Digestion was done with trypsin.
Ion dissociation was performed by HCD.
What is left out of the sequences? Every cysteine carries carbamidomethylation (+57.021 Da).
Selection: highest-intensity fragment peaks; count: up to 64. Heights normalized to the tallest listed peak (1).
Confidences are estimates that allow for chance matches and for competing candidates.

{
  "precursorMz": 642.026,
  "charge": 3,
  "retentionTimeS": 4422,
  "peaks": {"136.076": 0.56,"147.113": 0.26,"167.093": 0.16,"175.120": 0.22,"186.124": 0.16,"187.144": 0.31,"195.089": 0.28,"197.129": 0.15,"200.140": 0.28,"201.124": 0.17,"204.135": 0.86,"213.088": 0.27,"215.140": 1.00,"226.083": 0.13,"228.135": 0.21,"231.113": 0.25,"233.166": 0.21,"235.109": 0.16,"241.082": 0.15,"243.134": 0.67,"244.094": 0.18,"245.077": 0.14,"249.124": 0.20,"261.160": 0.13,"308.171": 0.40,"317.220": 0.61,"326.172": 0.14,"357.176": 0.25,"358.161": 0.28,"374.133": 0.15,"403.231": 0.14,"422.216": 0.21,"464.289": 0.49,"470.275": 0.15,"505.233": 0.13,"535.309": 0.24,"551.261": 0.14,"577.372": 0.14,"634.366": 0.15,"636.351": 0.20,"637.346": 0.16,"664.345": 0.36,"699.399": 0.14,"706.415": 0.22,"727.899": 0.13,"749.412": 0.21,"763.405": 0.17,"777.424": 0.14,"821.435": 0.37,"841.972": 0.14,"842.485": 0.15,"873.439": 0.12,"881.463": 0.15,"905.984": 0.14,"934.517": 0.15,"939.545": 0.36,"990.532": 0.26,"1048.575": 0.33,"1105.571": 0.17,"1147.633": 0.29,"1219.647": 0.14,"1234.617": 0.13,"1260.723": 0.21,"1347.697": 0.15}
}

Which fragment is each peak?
[(147.113, "y1 +K"), (204.135, "y2 +G"), (317.220, "y3 +I"), (464.289, "y4 +F"), (577.372, "y5 +L"), (706.415, "y6 +E"), (821.435, "y7 +D"), (934.517, "y8 +L"), (1048.575, "y9 +N"), (1147.633, "y10 +V"), (1260.723, "y11 +L"), (699.399, "y12++ +H"), (727.899, "y13++ +G"), (905.984, "y16++ +ENI"), (243.134, "b2 +IE"), (357.176, "b3 +N"), (664.345, "b6 +IGH"), (777.424, "b7 +L"), (990.532, "b9 +VN"), (1347.697, "b12 +LDE"), (186.124, "y2-H2O"), (215.140, "a2"), (636.351, "precursor-NH3+++"), (167.093, "internal GH-CO"), (195.089, "internal GH"), (200.140, "internal NI-CO"), (226.083, "internal EN-H2O"), (228.135, "internal NI"), (233.166, "internal LF-CO"), (244.094, "internal EN"), (245.077, "internal DE"), (261.160, "internal LF"), (308.171, "internal IGH"), (358.161, "internal LDE"), (422.216, "internal NIGH"), (505.233, "internal DELF")]

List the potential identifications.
{"IENIGHLVNLDELFIGK": "99%"}

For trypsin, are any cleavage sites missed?
No.